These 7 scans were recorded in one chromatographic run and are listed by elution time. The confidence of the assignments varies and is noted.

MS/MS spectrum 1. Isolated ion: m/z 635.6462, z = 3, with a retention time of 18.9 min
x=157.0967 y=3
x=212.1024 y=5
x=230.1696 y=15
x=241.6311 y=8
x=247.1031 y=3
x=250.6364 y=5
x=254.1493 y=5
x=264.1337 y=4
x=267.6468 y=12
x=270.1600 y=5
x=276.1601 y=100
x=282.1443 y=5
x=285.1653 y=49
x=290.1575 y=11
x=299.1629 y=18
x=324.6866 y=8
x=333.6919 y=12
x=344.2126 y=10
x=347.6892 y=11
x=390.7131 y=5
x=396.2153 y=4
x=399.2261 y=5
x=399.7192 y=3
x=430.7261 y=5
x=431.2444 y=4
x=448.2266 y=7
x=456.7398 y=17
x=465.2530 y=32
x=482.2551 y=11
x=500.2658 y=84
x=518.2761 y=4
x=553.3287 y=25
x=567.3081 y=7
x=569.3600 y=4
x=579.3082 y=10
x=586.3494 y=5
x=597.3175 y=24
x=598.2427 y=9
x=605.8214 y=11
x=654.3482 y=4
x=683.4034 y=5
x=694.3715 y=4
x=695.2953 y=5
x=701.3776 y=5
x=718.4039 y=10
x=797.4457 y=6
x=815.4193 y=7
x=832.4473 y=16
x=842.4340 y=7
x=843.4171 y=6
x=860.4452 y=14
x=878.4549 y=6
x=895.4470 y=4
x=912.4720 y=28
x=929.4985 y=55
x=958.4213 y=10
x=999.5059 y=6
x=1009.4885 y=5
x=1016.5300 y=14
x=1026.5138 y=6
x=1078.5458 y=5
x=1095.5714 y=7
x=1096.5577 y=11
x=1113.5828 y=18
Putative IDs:
1) [TMT6plex]-NSS[Phospho]PPPSPNK[TMT6plex]NNN (confidence 95%)
Modified residues: a TMT 6/10/11-plex tag on the N-terminus, phosphorylation on S3 and a TMT 6/10/11-plex tag on K10
Monoisotopic mass: 1903.9195 Da
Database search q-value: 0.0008
Fragment annotation: 247.1031 = y2 +NN | 718.4039 = y4 +K[TMT6plex]N | 832.4473 = y5 +N | 929.4985 = y6 +P | 465.2530 = y6++ | 1016.5300 = y7 +S | 1113.5828 = y8 +P | 605.8214 = y9++ +P | 654.3482 = y10++ +P | 344.2126 = b1 +[TMT6plex]-N | 431.2444 = b2 +S | 598.2427 = b3 +S[Phospho] | 695.2953 = b4 +P | 701.3776 = y4-NH3 | 815.4193 = y5-NH3 | 912.4720 = y6-NH3 | 456.7398 = y6-NH3++ | 999.5059 = y7-NH3 | 1095.5714 = y8-H2O | 1096.5577 = y8-NH3 | 500.2658 = b3-H3PO4 | 597.3175 = b4-H3PO4 | 694.3715 = b5-H3PO4 | 878.4549 = b7-H3PO4 | 958.4213 = b7-H2O | 212.1024 = internal PN | 264.1337 = internal PPS-H2O | 282.1443 = internal PPS | 569.3600 = internal PNK[TMT6plex] | 586.3494 = internal NK[TMT6plex]N | 683.4034 = internal PNK[TMT6plex]N | 797.4457 = internal PNK[TMT6plex]NN | 230.1696 = whole tag

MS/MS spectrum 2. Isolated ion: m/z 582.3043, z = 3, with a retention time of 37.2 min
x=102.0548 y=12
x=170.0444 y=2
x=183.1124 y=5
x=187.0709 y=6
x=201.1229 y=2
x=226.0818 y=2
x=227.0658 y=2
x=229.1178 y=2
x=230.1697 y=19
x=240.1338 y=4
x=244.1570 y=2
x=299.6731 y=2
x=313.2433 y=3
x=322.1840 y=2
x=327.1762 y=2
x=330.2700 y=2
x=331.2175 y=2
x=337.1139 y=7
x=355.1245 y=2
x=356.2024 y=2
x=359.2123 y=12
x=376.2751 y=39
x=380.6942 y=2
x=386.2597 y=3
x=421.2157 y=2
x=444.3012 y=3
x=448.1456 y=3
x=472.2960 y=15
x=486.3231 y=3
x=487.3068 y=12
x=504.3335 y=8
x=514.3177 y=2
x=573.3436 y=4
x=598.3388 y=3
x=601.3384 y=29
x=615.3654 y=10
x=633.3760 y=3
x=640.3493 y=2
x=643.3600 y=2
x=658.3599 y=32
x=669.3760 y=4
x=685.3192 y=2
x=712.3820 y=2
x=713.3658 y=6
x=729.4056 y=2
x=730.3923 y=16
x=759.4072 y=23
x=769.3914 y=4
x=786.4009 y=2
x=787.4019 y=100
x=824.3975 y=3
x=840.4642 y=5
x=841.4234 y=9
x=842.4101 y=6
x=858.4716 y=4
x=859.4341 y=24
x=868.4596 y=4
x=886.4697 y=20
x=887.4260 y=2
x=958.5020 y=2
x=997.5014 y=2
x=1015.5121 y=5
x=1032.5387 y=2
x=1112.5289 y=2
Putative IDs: not identified

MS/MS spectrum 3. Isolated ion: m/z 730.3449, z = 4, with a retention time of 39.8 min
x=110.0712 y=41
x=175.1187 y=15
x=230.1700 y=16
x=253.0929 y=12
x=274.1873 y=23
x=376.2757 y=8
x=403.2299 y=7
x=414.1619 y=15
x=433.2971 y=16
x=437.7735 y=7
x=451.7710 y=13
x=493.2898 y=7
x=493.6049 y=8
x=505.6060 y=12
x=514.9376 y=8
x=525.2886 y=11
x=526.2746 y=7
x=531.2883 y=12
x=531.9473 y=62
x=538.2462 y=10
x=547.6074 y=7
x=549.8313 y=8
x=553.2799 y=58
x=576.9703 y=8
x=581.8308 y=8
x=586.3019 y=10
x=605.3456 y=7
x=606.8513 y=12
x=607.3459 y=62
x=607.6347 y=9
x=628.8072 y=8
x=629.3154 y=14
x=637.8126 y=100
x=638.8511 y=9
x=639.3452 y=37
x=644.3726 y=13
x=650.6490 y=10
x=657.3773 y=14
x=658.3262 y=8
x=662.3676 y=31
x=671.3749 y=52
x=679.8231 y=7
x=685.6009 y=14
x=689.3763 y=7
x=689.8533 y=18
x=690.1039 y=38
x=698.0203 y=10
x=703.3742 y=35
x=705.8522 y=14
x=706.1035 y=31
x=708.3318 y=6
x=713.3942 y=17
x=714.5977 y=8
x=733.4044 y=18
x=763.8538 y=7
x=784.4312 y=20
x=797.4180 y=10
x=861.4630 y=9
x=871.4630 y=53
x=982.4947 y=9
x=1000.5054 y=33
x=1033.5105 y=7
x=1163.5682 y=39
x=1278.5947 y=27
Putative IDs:
1) [TMT6plex]-GK[TMT6plex]EEM[Oxidation]LN[Deamidated]QHDYESAS[Phospho]LQEVR (confidence 75%)
2) [TMT6plex]-GK[TMT6plex]EEM[Oxidation]LNQ[Deamidated]HDYESAS[Phospho]LQEVR (confidence 10%)
Fragment annotation, taking the likeliest candidate: 175.1187 = y1 +R | 274.1873 = y2 +V | 403.2299 = y3 +E | 531.2883 = y4 +Q | 644.3726 = y5 +L | 451.7710 = b4++ | 525.2886 = b5++ +M[Oxidation] | 581.8308 = b6++ +L | 639.3452 = b7++ +N[Deamidated] | 703.3742 = b8++ +Q | 514.9376 = b9+++ +H | 553.2799 = b10+++ +D | 607.6347 = b11+++ +Y | 650.6490 = b12+++ +E | 713.3942 = y6-H3PO4 | 784.4312 = y7-H3PO4 | 871.4630 = y8-H3PO4 | 1000.5054 = y9-H3PO4 | 1163.5682 = y10-H3PO4 | 1278.5947 = y11-H3PO4 | 708.3318 = y12-H3PO4++ | 705.8522 = precursor-H3PO4++++ | 253.0929 = internal HD | 110.0712 = Imm-H | 230.1700 = whole tag | 706.1035 = precursor-H3PO4++++ iso1

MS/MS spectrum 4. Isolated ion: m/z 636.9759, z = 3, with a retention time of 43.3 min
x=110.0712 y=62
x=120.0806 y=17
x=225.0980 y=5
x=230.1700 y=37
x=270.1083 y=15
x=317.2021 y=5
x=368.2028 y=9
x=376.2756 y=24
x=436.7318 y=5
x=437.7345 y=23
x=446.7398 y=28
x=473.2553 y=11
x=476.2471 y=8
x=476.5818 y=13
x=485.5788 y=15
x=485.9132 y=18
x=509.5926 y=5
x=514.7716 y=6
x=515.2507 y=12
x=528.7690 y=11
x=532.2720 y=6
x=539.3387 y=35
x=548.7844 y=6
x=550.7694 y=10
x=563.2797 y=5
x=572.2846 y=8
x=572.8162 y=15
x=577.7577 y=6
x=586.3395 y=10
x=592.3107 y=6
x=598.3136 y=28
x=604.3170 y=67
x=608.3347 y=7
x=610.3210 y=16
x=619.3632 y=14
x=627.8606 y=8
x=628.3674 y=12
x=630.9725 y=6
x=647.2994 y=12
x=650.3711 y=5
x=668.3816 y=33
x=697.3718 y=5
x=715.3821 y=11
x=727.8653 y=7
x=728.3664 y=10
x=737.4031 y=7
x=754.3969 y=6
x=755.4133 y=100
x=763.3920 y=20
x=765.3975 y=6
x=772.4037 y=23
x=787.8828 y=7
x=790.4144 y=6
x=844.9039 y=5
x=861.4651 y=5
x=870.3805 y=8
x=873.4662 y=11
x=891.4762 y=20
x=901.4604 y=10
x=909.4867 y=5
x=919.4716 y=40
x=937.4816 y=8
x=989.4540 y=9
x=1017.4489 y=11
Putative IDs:
1) [TMT6plex]-SS[Phospho]SLEGFHSQYK[TMT6plex] as its M+1 isotope (confidence 40%)
2) [TMT6plex]-SSS[Phospho]LEGFHSQYK[TMT6plex] as its M+1 isotope (confidence 35%)
The site of the modification is ambiguous.
Fragment annotation, taking the likeliest candidate: 376.2756 = y1 +K[TMT6plex] | 539.3387 = y2 +Y | 317.2021 = b1 +[TMT6plex]-S | 870.3805 = b6 | 1017.4489 = b7 +F | 577.7577 = b8++ +H | 650.3711 = y3-NH3 | 737.4031 = y4-NH3 | 437.7345 = y5-NH3++ | 473.2553 = b3-H3PO4 | 586.3395 = b4-H3PO4 | 715.3821 = b5-H3PO4 | 772.4037 = b6-H3PO4 | 919.4716 = b7-H3PO4 | 528.7690 = b8-H3PO4++ | 572.2846 = b9-H3PO4++ | 989.4540 = a7 | 630.9725 = precursor-NH3+++ | 110.0712 = Imm-H | 120.0806 = Imm-F | 230.1700 = whole tag

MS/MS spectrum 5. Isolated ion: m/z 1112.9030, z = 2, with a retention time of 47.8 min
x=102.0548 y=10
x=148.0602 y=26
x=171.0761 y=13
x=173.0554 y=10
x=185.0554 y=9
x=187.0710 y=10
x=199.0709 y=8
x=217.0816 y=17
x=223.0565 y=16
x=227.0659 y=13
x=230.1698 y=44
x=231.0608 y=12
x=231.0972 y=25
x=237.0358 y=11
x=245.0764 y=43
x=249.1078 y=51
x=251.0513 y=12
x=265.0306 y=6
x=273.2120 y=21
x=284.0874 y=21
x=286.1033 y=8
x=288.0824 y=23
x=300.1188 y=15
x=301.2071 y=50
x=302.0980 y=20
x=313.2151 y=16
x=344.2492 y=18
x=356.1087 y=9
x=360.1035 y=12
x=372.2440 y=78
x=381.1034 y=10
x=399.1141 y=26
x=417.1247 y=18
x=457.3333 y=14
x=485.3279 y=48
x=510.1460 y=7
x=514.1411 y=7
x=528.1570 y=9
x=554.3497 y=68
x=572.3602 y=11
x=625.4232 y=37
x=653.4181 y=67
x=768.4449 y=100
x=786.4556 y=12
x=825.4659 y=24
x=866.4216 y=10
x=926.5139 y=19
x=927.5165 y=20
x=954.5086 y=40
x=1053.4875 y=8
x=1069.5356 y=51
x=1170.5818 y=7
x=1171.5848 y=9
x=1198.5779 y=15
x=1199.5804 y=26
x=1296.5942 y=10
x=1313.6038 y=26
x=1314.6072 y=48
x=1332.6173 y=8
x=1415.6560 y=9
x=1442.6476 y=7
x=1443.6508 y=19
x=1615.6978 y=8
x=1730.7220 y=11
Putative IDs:
1) [TMT6plex]-AALS[Phospho]VDGEDEDEGDDC[Methylthio]TE (confidence 90%)
Modified residues: a TMT 6/10/11-plex tag on the N-terminus, phosphorylation on S4 and methylthio (MMTS) blocking on C16
Monoisotopic mass: 2223.7912 Da
Fragment annotation: 148.0602 = y1 +E | 249.1078 = y2 +T | 301.2071 = b1 +[TMT6plex]-A | 372.2440 = b2 +A | 485.3279 = b3 +L | 866.4216 = b6 +S[Phospho]VD | 231.0972 = y2-H2O | 554.3497 = b4-H3PO4 | 653.4181 = b5-H3PO4 | 768.4449 = b6-H3PO4 | 825.4659 = b7-H3PO4 | 954.5086 = b8-H3PO4 | 1069.5356 = b9-H3PO4 | 1198.5779 = b10-H3PO4 | 1313.6038 = b11-H3PO4 | 1442.6476 = b12-H3PO4 | 273.2120 = a1 | 344.2492 = a2 | 457.3333 = a3 | 173.0554 = internal DG | 187.0710 = internal GE | 217.0816 = internal ED-CO | 223.0565 = internal C[Methylthio]T-CO | 227.0659 = internal ED-H2O | 231.0608 = internal DD | 237.0358 = internal DC[Methylthio]-CO | 245.0764 = internal ED | 251.0513 = internal C[Methylthio]T | 265.0306 = internal DC[Methylthio] | 284.0874 = internal DGE-H2O | 288.0824 = internal GDD | 302.0980 = internal DGE | 360.1035 = internal DED | 417.1247 = internal DGED | 102.0548 = Imm-E | 230.1698 = whole tag

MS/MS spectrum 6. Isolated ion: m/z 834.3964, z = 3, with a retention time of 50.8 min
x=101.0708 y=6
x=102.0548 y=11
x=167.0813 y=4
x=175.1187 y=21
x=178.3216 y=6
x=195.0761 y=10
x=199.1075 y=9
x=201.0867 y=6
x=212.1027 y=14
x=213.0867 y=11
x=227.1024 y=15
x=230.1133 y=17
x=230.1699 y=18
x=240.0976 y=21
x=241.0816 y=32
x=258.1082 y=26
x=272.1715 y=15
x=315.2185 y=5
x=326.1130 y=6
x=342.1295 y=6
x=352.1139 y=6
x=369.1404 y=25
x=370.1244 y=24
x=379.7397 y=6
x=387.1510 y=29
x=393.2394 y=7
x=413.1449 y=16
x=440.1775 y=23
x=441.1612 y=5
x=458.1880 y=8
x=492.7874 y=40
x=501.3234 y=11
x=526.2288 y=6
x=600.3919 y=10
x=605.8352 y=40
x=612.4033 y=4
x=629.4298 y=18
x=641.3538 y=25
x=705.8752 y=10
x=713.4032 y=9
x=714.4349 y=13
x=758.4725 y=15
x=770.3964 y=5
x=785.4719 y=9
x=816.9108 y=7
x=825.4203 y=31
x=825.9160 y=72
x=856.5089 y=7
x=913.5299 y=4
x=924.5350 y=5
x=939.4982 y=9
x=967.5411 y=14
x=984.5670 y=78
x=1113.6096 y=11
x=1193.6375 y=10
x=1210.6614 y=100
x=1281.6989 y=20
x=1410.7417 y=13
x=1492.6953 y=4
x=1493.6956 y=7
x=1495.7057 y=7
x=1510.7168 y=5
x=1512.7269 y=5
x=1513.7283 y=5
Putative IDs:
1) [TMT6plex]-VTAVNAAGNSEPSEASNFISC[Trioxidation]R (confidence 40%)
Fragment annotation: 175.1187 = y1 +R | 326.1130 = y2 +C[Trioxidation] | 413.1449 = y3 +S | 526.2288 = y4 +I | 501.3234 = b3 +[TMT6plex]-VTA | 600.3919 = b4 +V | 714.4349 = b5 +N | 785.4719 = b6 +A | 856.5089 = b7 +A | 913.5299 = b8 +G | 102.0548 = Imm-E | 230.1699 = whole tag

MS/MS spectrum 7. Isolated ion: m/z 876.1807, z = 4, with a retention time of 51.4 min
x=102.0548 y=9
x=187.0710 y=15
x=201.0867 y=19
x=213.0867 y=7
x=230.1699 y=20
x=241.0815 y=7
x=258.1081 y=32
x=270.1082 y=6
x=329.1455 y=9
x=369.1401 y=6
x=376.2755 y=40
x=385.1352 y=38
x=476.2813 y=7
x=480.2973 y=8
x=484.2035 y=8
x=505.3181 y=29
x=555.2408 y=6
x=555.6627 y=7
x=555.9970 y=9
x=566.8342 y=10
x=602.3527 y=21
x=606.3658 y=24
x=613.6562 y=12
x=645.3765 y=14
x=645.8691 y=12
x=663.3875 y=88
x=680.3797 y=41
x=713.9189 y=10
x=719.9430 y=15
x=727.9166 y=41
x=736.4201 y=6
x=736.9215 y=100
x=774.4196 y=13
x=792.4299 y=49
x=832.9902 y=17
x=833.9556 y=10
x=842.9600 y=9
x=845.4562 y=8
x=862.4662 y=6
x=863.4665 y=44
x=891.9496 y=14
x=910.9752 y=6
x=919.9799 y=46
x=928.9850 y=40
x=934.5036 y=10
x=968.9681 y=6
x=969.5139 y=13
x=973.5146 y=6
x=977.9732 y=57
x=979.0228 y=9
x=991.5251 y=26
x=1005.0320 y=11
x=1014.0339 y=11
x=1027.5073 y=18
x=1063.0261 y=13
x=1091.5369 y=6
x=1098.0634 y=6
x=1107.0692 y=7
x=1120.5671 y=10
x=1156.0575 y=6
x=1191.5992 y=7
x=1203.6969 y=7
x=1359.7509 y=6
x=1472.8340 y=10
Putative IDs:
1) [TMT6plex]-VTK[TMT6plex]SEEASS[Phospho]LPN[Deamidated]GDVAGEAEGAAEGTEK[TMT6plex] (confidence 90%)
Modified residues: a TMT 6/10/11-plex tag on the N-terminus, a TMT 6/10/11-plex tag on K3, phosphorylation on S9, deamidation on N12 and a TMT 6/10/11-plex tag on K28
Monoisotopic mass: 3500.7016 Da
Fragment annotation: 376.2755 = y1 +K[TMT6plex] | 505.3181 = y2 +E | 606.3658 = y3 +T | 663.3875 = y4 +G | 792.4299 = y5 +E | 863.4665 = y6 +A | 934.5036 = y7 +A | 991.5251 = y8 +G | 1120.5671 = y9 +E | 1191.5992 = y10 +A | 566.8342 = b6++ | 1203.6969 = b7 +A | 602.3527 = b7++ | 645.8691 = b8++ +S | 891.9496 = b12++ | 977.9732 = b14++ +GD | 1027.5073 = b15++ +V | 1063.0261 = b16++ +A | 1091.5369 = b17++ +G | 1156.0575 = b18++ +E | 645.3765 = y4-H2O | 774.4196 = y5-H2O | 845.4562 = y6-H2O | 973.5146 = y8-H2O | 1359.7509 = b9-H3PO4 | 680.3797 = b9-H3PO4++ | 1472.8340 = b10-H3PO4 | 736.9215 = b10-H3PO4++ | 842.9600 = b12-H3PO4++ | 928.9850 = b14-H3PO4++ | 968.9681 = b14-H2O++ | 1014.0339 = b16-H3PO4++ | 1107.0692 = b18-H3PO4++ | 187.0710 = internal GE | 201.0867 = internal EA | 213.0867 = internal PN[Deamidated] | 258.1081 = internal AGE | 270.1082 = internal PN[Deamidated]G | 329.1455 = internal AGEA | 385.1352 = internal PN[Deamidated]GD | 484.2035 = internal PN[Deamidated]GDV | 555.2408 = internal PN[Deamidated]GDVA | 102.0548 = Imm-E | 230.1699 = whole tag

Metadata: This one is from Mus musculus. Tissue proteins extracted, trypsin digested, TMT 10-plex labeled and pooled; acetyl-lysine immunoaffinity enrichment, then TiO2 phosphopeptide enrichment of flow-through; 2D nanoLC-MS/MS on Dionex UltiMate 3000 with Orbitrap Fusion Lumos, MS2 quantification. Sample details: strain: C57BL/6J; material: quadriceps muscle; extract: TiO2 phosphopeptide enrichment (acetyl-lysine flow-through); sex: female; mixed groups: young, aged, aged + Corylin, pooled reference. Peptides were produced with trypsin as the protease. The instrument in this experiment was Orbitrap Fusion Lumos.